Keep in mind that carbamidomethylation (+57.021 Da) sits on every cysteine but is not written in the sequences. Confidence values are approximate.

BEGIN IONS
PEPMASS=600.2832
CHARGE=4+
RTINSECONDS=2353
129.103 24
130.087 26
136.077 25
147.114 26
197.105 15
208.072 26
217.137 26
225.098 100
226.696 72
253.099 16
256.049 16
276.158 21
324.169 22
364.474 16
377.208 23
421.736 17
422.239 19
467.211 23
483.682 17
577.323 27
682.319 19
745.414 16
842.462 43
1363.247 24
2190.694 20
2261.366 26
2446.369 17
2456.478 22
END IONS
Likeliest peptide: SHVETAGHNIDTCYHVSITEK
Reliability: fairly high
Chemical formula: C101H156N30O36S | Explained intensity: 47% | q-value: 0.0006 | Measured neutral mass: 2397.104 Da | Residues whose order the peaks leave open: S1-H2, E4-G7, H8-N9, I10-V16, S17-I18
Peaks accounted for: {"129.103": "y1-H2O", "130.087": "y1-NH3", "136.077": "immonium Y", "147.114": "y1", "197.105": "a2", "225.098": "b2", "276.158": "y2", "324.169": "b3", "377.208": "y3", "467.211": "b9 2+", "577.323": "y5", "682.319": "b7"}

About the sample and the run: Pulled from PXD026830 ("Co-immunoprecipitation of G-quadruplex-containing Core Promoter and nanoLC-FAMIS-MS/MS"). The biological source of the sample is Homo sapiens. Experimental condition: strain: HEK293T; material: nuclear extract; extract: pull-down with biotinylated G4-containing core promoter DNA; treatment: vehicle (DMSO). Peptides were generated by digestion with trypsin. Spectra were recorded on Orbitrap Exploris 480 using HCD fragmentation.